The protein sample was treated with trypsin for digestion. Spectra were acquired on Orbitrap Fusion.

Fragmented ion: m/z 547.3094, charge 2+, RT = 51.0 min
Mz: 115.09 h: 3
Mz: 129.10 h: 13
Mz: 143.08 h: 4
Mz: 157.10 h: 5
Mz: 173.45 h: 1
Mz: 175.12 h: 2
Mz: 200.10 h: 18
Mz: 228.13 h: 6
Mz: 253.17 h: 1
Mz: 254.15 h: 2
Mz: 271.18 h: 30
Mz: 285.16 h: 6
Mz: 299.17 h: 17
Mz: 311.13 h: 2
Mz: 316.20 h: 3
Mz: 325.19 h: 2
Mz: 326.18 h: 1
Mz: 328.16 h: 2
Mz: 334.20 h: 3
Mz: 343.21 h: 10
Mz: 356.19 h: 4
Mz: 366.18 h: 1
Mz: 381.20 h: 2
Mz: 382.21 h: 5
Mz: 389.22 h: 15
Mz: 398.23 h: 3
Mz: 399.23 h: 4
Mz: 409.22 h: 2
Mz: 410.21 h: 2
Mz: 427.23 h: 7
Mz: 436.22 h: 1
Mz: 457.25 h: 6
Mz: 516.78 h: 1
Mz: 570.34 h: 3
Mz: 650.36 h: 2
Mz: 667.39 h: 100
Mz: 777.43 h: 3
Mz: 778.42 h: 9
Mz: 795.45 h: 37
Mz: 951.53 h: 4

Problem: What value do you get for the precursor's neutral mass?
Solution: The neutral mass is 1092.604 Da, from (m/z − 1.00728) × 2.

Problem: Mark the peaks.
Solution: 175.12 -> y1 +R; 343.21 -> y3 +PA; 457.25 -> y4 +N; 570.34 -> y5 +I; 667.39 -> y6 +P; 334.20 -> y6 2+; 795.45 -> y7 +Q; 398.23 -> y7 2+; 951.53 -> y9 +GV; 143.08 -> b2 +AA; 200.10 -> b3 +G; 299.17 -> b4 +V; 427.23 -> b5 +Q; 326.18 -> y3-NH3; 650.36 -> y6-NH3; 778.42 -> y7-NH3; 409.22 -> b5-H2O; 410.21 -> b5-NH3; 115.09 -> a2; 271.18 -> a4; 399.23 -> a5; 129.10 -> GV-CO internal; 157.10 -> GV internal; 228.13 -> VQ internal; 285.16 -> GVQ internal; 325.19 -> VQP internal; 356.19 -> AGVQ internal; 382.21 -> GVQP internal

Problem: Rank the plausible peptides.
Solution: AAGVQPINPAR, probability 99%